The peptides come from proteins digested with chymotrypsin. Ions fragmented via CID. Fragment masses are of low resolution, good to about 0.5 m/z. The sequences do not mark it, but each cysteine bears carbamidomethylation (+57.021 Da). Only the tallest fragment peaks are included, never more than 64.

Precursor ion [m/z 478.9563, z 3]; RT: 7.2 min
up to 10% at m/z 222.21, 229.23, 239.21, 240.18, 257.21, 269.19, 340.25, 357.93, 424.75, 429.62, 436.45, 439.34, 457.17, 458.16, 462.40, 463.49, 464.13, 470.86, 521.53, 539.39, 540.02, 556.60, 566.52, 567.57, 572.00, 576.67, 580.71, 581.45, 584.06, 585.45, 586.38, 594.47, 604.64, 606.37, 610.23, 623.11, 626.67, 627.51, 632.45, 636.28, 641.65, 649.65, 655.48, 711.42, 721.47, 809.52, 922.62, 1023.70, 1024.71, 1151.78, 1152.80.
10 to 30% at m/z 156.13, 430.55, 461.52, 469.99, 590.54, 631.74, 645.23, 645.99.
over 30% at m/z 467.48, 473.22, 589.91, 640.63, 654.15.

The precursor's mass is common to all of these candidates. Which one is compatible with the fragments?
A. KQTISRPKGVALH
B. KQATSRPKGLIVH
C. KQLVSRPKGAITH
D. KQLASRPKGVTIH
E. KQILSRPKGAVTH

KQTISRPKGVALH, labeled A. Per candidate, the matched b and y ions number 14 for A, 8 for B, 8 for C, 7 for D and 6 for E.

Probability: 0.99
Peak assignments: y1 (156.13) | a2 (229.23) | b2-NH3 (240.18) | b2 (257.21) | y2 (269.19) | b8-H2O²⁺ (461.52) | b8²⁺ (469.99) | p-H2O³⁺ (473.22) | b11²⁺ (584.06) | y11²⁺ (589.91) | b12-H2O²⁺ or b12-NH3²⁺ (631.74) | b12²⁺ (640.63) | y12-H2O²⁺ or y12-NH3²⁺ (645.23) | y12²⁺ (654.15) | y7 (721.47)